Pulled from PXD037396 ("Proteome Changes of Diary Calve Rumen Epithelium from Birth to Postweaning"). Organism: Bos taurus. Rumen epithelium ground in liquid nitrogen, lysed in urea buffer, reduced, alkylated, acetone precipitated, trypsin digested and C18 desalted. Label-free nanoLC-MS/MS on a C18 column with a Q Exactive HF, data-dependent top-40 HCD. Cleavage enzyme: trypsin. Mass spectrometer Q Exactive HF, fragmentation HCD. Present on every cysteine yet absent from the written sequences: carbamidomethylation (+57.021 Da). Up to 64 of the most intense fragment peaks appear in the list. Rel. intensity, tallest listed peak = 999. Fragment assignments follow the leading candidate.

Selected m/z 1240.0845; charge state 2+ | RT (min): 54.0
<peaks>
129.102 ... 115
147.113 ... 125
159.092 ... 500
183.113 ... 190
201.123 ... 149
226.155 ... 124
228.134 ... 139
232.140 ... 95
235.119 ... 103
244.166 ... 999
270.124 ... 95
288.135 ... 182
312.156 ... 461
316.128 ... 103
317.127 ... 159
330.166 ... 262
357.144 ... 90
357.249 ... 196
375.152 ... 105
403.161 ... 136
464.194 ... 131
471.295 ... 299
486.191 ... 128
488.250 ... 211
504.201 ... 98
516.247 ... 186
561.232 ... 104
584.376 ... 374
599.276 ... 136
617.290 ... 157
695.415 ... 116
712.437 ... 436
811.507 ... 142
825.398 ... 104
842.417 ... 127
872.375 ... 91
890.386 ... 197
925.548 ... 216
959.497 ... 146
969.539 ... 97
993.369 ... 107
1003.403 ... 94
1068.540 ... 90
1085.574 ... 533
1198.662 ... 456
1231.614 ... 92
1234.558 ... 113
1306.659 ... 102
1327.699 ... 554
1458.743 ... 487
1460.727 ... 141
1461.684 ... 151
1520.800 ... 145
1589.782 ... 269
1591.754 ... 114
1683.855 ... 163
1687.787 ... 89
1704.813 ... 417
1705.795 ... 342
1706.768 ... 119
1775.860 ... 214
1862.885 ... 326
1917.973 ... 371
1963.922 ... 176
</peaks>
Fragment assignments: 129.102 is y1-H2O | 147.113 is y1 | 159.092 is imm W | 183.113 is b2-H2O | 201.123 is b2 | 226.155 is y2-H2O | 228.134 is internal VQ | 244.166 is y2 | 270.124 is internal WT-H2O | 288.135 is internal WT | 312.156 is b3-H2O | 316.128 is internal EW | 330.166 is b3 | 357.249 is y3 | 375.152 is internal TSAD | 403.161 is internal SEW | 471.295 is y4 | 488.250 is a4 | 516.247 is b4 | 584.376 is y5 | 599.276 is b5-H2O | 617.290 is b5 | 695.415 is y6-NH3 | 712.437 is y6 | 811.507 is y7 | 872.375 is b8-H2O | 890.386 is b8 | 925.548 is y8 | 1068.540 is y9-NH3 | 1085.574 is y9 | 1198.662 is y10 | 1327.699 is y11 | 1458.743 is y12 | 1589.782 is y13 | 1687.787 is y14-NH3 | 1704.813 is y14 | 1775.860 is y15 | 1862.885 is y16 | 1963.922 is y17
Best candidate: LSEWTSADMMELCNVQLNLPK (confidence 99%)
Modifications: only the fixed ones
Chemical formula: C106H171N27O35S3
Calculated monoisotopic mass: 2478.1593 Da
Precursor mass error: -2.0 ppm
From protein: Serpin B10 (SERPINB10, A5PJK0)
Organism: Bos taurus
Residues whose order the peaks leave open: L1-S2